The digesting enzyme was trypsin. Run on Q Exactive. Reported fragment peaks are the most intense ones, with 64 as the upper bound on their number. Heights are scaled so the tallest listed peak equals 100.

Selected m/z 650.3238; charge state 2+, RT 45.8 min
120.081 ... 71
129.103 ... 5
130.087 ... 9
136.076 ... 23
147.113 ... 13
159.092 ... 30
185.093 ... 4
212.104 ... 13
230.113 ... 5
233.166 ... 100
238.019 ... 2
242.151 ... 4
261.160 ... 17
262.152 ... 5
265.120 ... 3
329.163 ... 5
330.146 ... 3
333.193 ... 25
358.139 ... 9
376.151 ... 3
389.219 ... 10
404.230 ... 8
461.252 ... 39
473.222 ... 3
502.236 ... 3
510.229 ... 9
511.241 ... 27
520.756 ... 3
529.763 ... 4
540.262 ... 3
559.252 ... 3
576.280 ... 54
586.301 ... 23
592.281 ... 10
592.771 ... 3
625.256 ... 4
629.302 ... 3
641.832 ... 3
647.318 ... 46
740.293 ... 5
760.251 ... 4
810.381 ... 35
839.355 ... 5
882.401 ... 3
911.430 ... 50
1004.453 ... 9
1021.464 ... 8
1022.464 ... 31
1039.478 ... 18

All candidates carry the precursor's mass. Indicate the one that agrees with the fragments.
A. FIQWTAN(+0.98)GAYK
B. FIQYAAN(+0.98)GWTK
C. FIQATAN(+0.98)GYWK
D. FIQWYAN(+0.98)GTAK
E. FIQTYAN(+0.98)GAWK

E: FIQTYAN(+0.98)GAWK.

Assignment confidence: near certain, 99%
Peaks accounted for: {"147.113": "y1+", "333.193": "y2+", "404.230": "y3+", "461.252": "y4+", "576.280": "y5+", "647.318": "y6+", "810.381": "y7+", "911.430": "y8+", "1039.478": "y9+", "261.160": "b2+", "389.219": "b3+", "129.103": "y1-H2O+", "130.087": "y1-NH3+", "559.252": "y5-NH3+", "1022.464": "y9-NH3+", "511.241": "y9-H2O++", "233.166": "a2+", "212.104": "int. QT-H2O", "230.113": "int. QT", "242.151": "int. IQ", "265.120": "int. TY", "120.081": "immonium F", "136.076": "immonium Y", "159.092": "immonium W"}